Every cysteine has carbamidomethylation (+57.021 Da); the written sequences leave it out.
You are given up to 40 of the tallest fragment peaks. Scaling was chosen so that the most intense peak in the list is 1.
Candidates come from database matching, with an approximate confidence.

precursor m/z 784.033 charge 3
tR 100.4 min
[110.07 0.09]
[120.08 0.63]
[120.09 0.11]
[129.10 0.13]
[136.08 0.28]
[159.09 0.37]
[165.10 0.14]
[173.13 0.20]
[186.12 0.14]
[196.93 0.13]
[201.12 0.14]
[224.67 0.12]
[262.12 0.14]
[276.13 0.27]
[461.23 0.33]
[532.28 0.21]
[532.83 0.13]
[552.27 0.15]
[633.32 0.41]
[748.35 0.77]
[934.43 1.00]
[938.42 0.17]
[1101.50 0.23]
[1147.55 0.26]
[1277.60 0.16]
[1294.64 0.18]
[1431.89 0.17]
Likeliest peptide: FQTNFGM(ox)ITFNVWDTAGQEK
Reliability: 90%
Modifications: oxidation on M7 | Molecular formula: C106H152N26O33S | Monoisotopic mass: 2349.0736 Da | Intensity explained: 69% | Cleavages seen: 7 of 19 | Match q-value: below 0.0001 | From protein: GTP-binding nuclear protein (TGME49_248340, A0A125YV46) | Species: Toxoplasma gondii | Neutral mass: 2349.077 Da | Residues the ladder does not order: F1-Q2, T3-F10, N11-V12, G17-K20
Fragment annotation: 120.08 -> immonium F; 129.10 -> y1-H2O; 159.09 -> immonium W; 262.12 -> internal NF; 276.13 -> b2; 461.23 -> y4; 532.28 -> y5; 633.32 -> y6; 748.35 -> y7; 934.43 -> y8; 938.42 -> b8-NH3; 1147.55 -> y10; 1277.60 -> y11-NH3

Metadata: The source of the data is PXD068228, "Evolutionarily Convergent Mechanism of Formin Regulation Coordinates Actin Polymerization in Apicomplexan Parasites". organism=Toxoplasma gondii ME49. Conditions of this sample: strain: ME49; extract: in-gel tryptic digest. Proteins were proteolysed with trypsin. Instrument | Orbitrap Eclipse.